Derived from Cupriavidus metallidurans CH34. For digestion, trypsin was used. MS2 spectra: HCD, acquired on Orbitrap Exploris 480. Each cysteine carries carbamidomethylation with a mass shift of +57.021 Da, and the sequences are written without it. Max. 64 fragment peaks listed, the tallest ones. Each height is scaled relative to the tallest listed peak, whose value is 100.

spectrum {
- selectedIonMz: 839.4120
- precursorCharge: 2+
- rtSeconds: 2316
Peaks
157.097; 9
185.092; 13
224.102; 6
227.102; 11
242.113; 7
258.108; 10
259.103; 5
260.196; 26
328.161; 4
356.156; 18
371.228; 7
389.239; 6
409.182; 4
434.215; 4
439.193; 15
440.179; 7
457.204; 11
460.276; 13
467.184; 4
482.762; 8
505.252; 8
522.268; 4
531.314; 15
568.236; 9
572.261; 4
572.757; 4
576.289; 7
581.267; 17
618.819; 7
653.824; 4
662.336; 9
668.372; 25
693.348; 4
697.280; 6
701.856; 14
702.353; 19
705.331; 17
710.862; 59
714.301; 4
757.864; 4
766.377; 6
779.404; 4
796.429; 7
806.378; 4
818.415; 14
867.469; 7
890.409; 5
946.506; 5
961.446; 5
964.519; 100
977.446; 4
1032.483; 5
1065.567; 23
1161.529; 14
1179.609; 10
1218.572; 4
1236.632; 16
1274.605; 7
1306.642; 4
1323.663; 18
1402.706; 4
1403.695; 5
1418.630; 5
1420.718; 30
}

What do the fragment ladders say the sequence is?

Since the precursor at m/z 839.4120 has charge 2+, its neutral mass is 1676.809 Da.

y ladder as read from the C-terminus, with water plus a proton (19.018) as the base:
y2 260.196: +241.178 = possibly K + L/I (order not shown)
y3 389.239: +129.043 = E
y4 460.276: +71.037 = A
y5 531.314: +71.038 = A
y6 668.372: +137.058 = H
y7 796.429: +128.057 = Q
y8 867.469: +71.040 = A
y9 964.519: +97.050 = P
y10 1065.567: +101.048 = T
y11 1179.609: +114.042 = N
y12 1236.632: +57.023 = G
y13 1323.663: +87.031 = S
y14 1420.718: +97.055 = P
From the final y ion to the whole peptide (MH+): 257.10 = possibly A + W, or C(+57.02) + P, or E + Q (order not shown)

In the b series, reading runs from the N-terminus and begins at a proton (1.007):
b? 258.108: +257.101 = possibly A + W, or C(+57.02) + P, or E + Q (order not shown)
b? 714.301: +456.193 = a gap, not read here
b? 1418.630: +704.329 = a gap, not read here
From the last b ion up to MH+ less water: 241.18 = possibly K + L/I (order not shown)

These steps get as far as [257.101 Da]PSGNTPAQHAAE[241.178 Da], leaving the gaps open.

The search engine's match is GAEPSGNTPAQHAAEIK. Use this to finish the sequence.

- GAE: calculated 257.101, observed 257.101
- IK: calculated 241.179, observed 241.178
The whole peptide comes to 1676.812 Da, against 1676.809 measured.

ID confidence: 99%
Fragment ions: y9 = 964.52, y14(2+) = 710.86, y14 = 1420.72, y2 = 260.20, y6 = 668.37, y10 = 1065.57, y14-NH3(2+) = 702.35, y13 = 1323.66, internal PSGN = 356.16, y12 = 1236.63, y5 = 531.31, y14-H2O(2+) = 701.86, internal PS = 185.09, y4 = 460.28, internal EP = 227.10, internal PSGNT = 457.20, y11 = 1179.61, b3 = 258.11, internal PS-CO = 157.10, y13(2+) = 662.34, internal PAQHA = 505.25, y9(2+) = 482.76, y8 = 867.47, y3-H2O = 371.23, y7 = 796.43, y12(2+) = 618.82, internal PSG = 242.11, internal PAQHAA = 576.29, y15-H2O(2+) = 766.38, y3 = 389.24, internal PSG-H2O = 224.10, b8-NH3 = 697.28, y14-NH3 = 1403.70, b15 = 1418.63, internal SGN = 259.10, y9-H2O = 946.51, y7-NH3 = 779.40, b8 = 714.30, internal HAAE = 409.18, y13-NH3 = 1306.64, y14-H2O = 1402.71, internal PAQH = 434.22, y13-NH3(2+) = 653.82